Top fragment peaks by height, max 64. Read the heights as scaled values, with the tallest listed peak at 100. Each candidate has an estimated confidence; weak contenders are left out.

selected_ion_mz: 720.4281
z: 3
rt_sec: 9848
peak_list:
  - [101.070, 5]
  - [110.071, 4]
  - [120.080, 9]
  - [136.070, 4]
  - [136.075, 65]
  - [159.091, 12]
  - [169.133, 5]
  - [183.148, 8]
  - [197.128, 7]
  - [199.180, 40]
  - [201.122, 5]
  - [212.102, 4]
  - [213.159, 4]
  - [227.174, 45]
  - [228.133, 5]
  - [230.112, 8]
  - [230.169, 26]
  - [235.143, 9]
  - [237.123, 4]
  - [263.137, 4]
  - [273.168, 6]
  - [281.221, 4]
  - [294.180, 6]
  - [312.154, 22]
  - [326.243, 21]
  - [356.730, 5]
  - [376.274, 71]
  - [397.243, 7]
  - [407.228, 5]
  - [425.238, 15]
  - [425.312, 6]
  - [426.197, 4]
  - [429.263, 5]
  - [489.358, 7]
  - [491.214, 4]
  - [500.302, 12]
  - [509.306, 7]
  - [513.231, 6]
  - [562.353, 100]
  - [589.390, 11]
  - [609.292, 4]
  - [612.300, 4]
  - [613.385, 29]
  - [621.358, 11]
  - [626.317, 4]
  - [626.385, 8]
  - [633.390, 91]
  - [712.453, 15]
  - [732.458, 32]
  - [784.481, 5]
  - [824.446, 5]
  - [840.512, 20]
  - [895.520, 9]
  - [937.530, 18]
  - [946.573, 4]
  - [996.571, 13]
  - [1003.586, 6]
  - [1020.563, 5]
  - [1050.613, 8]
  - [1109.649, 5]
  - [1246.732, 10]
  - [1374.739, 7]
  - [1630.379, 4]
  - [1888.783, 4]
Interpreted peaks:
- 376.274: y1 +K(tmt)
- 562.353: y2 +W
- 633.390: y3 +A
- 732.458: y4 +V
- 895.520: y5 +Y
- 996.571: y6 +T
- 1109.649: y7 +L
- 227.174: b2 +LL
- 326.243: b3 +V
- 425.312: b4 +V
- 626.385: b6 +SN
- 937.530: b9 +PVD
- 1050.613: b10 +I
- 273.168: y2-NH3++
- 1246.732: b12-H2O
- 199.180: a2
- 169.133: int. PV-CO
- 197.128: int. PV
- 212.102: int. NP
- 213.159: int. LV
- 235.143: int. YV-CO
- 263.137: int. YV
- 312.154: int. PVD
- 425.238: int. PVDI
- 426.197: int. NPVD
- 136.075: imm Y
- 159.091: imm W
- 230.169: cleaved tag
Best match: LLVVSNPVDILTYVAWK(tmt)
Estimated probability: 98%
Mods: a TMT 6/10/11-plex tag on K17
Chemical formula: C101[13C]4H168N21[15N]O26
Monoisotopic mass: 2158.2605 Da
Mass error: +0.9 ppm
Explained intensity: 72%
Cleavages seen: 12 of 16
Precursor neutral mass: 2158.262 Da

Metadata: Sample source (organism): Felis catus. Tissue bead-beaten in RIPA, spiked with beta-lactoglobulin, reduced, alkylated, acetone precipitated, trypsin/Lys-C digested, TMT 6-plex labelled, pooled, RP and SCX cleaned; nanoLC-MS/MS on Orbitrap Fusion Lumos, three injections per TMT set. Recorded for this sample: material: kidney cortex. The digest was prepared with trypsin. Which instrument? Orbitrap Fusion Lumos.